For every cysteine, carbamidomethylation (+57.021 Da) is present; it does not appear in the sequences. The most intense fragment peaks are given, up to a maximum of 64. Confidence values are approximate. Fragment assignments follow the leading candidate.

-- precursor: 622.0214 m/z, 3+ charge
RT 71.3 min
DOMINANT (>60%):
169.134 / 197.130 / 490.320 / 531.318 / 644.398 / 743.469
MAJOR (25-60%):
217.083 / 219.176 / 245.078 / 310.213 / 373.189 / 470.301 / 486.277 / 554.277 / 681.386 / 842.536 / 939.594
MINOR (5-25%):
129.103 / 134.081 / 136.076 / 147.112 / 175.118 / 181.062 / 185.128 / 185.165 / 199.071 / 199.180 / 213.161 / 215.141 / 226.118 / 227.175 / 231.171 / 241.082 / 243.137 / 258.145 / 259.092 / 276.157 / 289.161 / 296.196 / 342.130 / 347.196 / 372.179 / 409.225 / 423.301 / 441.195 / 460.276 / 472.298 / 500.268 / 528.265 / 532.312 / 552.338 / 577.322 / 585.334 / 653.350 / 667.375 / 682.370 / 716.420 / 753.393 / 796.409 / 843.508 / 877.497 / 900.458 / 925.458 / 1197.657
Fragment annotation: {"129.10": "y1-18", "147.11": "y1", "169.13": "int(PV-28)", "185.13": "int(LA)", "185.17": "int(VL-28)", "197.13": "int(PV)", "199.18": "int(LL-28)", "213.16": "int(VL)", "215.14": "int(LE-28)", "217.08": "a2", "227.18": "int(LL)", "241.08": "int(EE-18)", "243.14": "int(LE)", "245.08": "b2", "258.15": "y2-18", "259.09": "int(EE)", "276.16": "y2", "296.20": "int(PVV)", "310.21": "int(PVL)", "342.13": "b3", "347.20": "y3", "372.18": "int(LEE)", "423.30": "int(PVLL)", "441.20": "b4", "460.28": "y4", "470.30": "y9^2+", "531.32": "y5", "552.34": "int(PVLLE)", "554.28": "b5", "644.40": "y6", "667.38": "b6", "681.39": "int(PVLLEE)", "743.47": "y7", "796.41": "b7", "842.54": "y8", "925.46": "b8", "939.59": "y9", "1197.66": "y11"}
Proposed peptide: DEPVLLEEPVVLALAEK 0.99
Modified residues: none
Chemical formula: C85H142N18O28
Theoretical neutral mass: 1863.0241 Da
Precursor mass error: +9.8 ppm
Cleavages seen: 15 of 16

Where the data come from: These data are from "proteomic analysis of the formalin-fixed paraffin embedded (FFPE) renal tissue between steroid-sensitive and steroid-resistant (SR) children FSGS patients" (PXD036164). Source species: Homo sapiens. Experimental condition: material: kidney biopsy, formalin-fixed paraffin-embedded; clinical group: focal segmental glomerulosclerosis (children). For digestion, trypsin was used. Fragmentation by HCD; spectra measured on Q Exactive HF.